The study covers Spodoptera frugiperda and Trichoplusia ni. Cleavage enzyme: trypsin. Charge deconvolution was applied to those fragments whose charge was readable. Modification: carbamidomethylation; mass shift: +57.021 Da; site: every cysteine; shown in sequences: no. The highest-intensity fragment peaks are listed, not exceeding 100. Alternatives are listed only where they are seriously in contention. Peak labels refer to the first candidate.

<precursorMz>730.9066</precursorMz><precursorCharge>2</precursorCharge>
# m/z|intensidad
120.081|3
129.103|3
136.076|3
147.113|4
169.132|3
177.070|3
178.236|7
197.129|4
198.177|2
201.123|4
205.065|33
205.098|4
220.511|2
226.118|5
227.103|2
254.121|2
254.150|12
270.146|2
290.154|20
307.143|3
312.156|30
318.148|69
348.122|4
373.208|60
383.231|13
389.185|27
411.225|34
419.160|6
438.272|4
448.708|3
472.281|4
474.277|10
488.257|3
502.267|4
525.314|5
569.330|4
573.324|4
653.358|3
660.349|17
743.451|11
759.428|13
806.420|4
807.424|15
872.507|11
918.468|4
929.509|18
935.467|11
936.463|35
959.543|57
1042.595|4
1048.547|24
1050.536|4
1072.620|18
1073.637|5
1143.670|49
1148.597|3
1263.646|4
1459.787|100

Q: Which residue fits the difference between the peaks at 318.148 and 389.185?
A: The gap is 71.037, which matches alanine (A), residue mass 71.037.

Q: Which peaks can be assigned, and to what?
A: 318.148 [b3], 373.208 [y3], 959.543 [y9], 1143.670 [y11], 205.065 [b2], 389.185 [b4], 290.154 [a3], 1072.620 [y10], 660.349 [y6], 759.428 [y7], 254.150 [b3-CH4SO], 872.507 [y8], 474.277 [a5], 197.129 [int VP], 438.272 [b5-CH4SO], 502.267 [b5], 472.281 [y4], 573.324 [y5], 147.113 [y1], 201.123 [int IS], 177.070 [a2], 169.132 [int VP-CO], 129.103 [y1-H2O], 227.103 [int PE]

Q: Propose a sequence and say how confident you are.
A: {"M(ox)GLAISLVSTVPEK": 0.99}

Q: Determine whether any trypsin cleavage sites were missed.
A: Missed sites: 0.

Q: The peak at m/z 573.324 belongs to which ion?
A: The ion observed at m/z 573.324 is y5. It represents the last 5 residues (TVPEK), charge 1+.

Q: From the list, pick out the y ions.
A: y1, y3, y4, y5, y6, y7, y8, y9, y10 and y11.

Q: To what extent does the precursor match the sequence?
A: Calculated m/z: 730.9051; error: +2.1 ppm.